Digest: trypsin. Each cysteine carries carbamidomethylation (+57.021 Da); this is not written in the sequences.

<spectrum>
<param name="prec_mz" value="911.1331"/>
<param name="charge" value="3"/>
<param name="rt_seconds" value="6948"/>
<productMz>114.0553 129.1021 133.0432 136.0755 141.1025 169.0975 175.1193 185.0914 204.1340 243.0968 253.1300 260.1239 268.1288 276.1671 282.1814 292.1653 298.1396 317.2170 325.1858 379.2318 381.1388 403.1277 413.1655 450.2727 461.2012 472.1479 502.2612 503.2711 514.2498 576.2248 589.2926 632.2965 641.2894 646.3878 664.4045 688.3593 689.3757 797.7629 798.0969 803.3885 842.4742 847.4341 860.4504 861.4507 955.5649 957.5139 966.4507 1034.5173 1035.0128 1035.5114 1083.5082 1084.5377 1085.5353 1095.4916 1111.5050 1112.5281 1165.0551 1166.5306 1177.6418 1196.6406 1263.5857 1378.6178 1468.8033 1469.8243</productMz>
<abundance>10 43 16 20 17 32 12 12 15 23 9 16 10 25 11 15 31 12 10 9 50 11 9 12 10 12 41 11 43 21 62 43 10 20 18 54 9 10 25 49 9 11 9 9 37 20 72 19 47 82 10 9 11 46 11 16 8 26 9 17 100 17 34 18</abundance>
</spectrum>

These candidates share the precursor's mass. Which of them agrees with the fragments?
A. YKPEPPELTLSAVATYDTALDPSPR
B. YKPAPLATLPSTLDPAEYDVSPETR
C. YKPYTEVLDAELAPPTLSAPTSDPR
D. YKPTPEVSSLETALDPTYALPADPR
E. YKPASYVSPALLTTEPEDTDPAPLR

The peptide is YKPAPLATLPSTLDPAEYDVSPETR (B).

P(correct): 99%
Marked peaks: 1263.5857 (y11), 966.4507 (y8), 589.2926 (y5), 688.3593 (y6), 803.3885 (y7), 1095.4916 (y9), 632.2965 (y11 2+), 514.2498 (int PSTLD), 502.2612 (y4), 955.5649 (b9), 1468.8033 (b14), 169.0975 (int PA), 298.1396 (int PAE), 1166.5306 (y10), 276.1671 (y2), 136.0755 (imm(Y)), 1378.6178 (y12), 141.1025 (int PA-CO), 292.1653 (b2), 450.2727 (int PAPLA), 185.0914 (int PS), 175.1193 (y1), 282.1814 (int APL), 461.2012 (int PAEY), 413.1655 (int DPAE), 379.2318 (int PAPL), 842.4742 (b8)